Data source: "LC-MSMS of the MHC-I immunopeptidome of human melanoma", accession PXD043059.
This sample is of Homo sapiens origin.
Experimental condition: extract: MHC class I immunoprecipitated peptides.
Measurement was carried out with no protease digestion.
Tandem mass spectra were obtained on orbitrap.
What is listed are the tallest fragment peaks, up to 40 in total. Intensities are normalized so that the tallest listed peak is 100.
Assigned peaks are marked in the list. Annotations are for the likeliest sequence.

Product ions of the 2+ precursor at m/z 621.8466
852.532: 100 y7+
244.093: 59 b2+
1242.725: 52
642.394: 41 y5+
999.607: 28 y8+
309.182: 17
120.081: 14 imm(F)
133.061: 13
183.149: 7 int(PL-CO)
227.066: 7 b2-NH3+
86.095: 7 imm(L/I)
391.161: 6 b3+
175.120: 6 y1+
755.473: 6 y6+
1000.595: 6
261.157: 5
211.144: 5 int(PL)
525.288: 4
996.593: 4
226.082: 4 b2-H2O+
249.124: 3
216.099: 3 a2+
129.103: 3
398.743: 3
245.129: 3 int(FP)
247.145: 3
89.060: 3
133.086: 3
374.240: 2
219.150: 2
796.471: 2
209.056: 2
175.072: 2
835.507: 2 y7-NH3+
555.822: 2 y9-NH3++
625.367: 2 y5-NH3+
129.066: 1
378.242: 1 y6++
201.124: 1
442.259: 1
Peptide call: DQFPLPLKER - secure, 99%
Chemical formula: C57H91N15O16 | Precursor mass error: +1.5 ppm | Share of listed intensity explained: 69% | Bonds covered: 5 of 9 | From protein: Transportin-1 (TNPO1, Q92973) | Position in protein: 882-891 | Species: Homo sapiens | Observed mass: 1241.679 Da | Residues whose order the peaks leave open: D1-Q2, P6-E9